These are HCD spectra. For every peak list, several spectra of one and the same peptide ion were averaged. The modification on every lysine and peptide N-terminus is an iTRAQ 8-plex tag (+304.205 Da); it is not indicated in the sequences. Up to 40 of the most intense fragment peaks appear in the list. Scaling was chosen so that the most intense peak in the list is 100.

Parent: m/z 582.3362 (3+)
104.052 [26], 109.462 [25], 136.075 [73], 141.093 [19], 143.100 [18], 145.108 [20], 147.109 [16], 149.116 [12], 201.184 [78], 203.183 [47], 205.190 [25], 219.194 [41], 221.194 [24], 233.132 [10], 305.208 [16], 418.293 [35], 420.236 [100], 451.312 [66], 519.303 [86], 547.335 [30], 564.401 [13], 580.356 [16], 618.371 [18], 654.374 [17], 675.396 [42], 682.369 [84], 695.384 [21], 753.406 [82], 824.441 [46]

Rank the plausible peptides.
DVYAAIIDEK
Match probability: 0.99

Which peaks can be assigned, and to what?
136.075	imm. Y
305.208	tag ion
420.236	b_1
451.312	y_1
519.303	b_2
580.356	y_2
654.374	a_3
682.369	b_3
695.384	y_3
753.406	b_4
824.441	b_5

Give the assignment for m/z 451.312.
The ion at m/z 451.312 is y_1, corresponding to the last residue (K), charge 1+.

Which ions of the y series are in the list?
y1, y2 and y3.